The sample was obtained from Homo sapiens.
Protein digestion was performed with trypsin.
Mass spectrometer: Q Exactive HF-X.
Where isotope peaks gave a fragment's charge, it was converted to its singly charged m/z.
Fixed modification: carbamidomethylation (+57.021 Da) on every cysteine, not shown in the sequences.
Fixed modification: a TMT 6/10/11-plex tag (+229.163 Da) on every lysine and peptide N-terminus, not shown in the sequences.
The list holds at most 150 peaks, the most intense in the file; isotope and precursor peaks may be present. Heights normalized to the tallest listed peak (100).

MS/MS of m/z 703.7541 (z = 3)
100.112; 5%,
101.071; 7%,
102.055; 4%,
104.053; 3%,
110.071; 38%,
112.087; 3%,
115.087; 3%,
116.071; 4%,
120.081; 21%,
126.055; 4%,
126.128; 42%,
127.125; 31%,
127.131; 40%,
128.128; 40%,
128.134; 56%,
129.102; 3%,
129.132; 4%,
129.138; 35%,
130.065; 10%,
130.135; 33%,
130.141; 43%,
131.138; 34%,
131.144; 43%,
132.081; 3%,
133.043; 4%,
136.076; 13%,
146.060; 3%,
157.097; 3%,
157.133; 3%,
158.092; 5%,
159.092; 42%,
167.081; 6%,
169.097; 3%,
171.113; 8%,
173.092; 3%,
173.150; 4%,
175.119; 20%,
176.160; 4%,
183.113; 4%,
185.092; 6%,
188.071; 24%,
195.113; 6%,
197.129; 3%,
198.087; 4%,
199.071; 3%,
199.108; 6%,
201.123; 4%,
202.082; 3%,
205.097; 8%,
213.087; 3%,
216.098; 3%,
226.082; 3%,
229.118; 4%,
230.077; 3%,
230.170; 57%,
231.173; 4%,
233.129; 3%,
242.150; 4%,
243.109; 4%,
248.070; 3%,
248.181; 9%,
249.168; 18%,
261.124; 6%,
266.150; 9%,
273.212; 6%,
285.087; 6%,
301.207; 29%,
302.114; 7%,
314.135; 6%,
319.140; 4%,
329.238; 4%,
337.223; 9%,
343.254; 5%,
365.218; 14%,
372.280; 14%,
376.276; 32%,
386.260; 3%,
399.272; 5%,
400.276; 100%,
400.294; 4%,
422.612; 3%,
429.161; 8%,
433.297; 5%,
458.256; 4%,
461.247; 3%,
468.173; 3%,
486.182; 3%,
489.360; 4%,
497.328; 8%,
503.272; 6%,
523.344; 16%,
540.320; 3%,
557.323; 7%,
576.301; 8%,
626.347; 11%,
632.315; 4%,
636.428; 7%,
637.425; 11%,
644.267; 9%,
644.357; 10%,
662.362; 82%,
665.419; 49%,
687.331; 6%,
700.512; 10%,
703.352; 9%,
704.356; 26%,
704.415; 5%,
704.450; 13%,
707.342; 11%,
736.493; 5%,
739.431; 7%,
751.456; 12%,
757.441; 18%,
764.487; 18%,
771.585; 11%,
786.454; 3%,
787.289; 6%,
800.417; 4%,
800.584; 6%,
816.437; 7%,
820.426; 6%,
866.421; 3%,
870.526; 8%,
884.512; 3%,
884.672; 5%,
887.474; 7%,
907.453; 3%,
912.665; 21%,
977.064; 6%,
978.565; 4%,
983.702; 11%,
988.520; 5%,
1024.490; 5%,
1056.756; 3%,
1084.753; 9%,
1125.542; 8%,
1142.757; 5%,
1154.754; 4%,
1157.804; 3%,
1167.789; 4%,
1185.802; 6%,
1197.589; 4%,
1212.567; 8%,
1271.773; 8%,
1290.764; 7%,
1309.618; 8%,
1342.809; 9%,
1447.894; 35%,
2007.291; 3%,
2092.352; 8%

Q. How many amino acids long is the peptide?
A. 15 residues in total.

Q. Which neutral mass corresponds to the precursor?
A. Taking the proton mass 1.00728 off the m/z and then multiplying by 3 gives 2108.240 Da.

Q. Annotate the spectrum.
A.
- 112.087: imm R-NH3
- 120.081: imm F
- 126.128: reporter ion
- 127.125: reporter ion
- 127.131: reporter ion
- 128.128: reporter ion
- 128.134: reporter ion
- 129.132: reporter ion
- 129.138: reporter ion
- 130.135: reporter ion
- 130.141: reporter ion
- 131.138: reporter ion
- 131.144: reporter ion
- 136.076: imm Y
- 158.092: y1-NH3
- 175.119: y1
- 230.170: intact tag
- 231.173: intact tag M+1
- 343.254: b1
- 400.294: b3++
- 662.362: y6
- 700.512: b2
- 771.585: a3
- 884.672: a4
- 912.665: b4
- 983.702: b5
- 1056.756: a6
- 1084.753: b6
- 1157.804: a7
- 1167.789: b7-H2O
- 1185.802: b7
- 1197.589: y11
- 1447.894: b9

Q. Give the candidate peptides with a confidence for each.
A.
- LKVLATTFDPYLGGR | confident

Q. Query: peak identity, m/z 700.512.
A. m/z 700.512 is labelled b2, which refers to the first 2 residues (LK), charge 1+.

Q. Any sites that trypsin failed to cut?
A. 1 (after K2).

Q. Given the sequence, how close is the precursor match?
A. That is an error of +0.2 ppm, since the calculated m/z is 703.7539.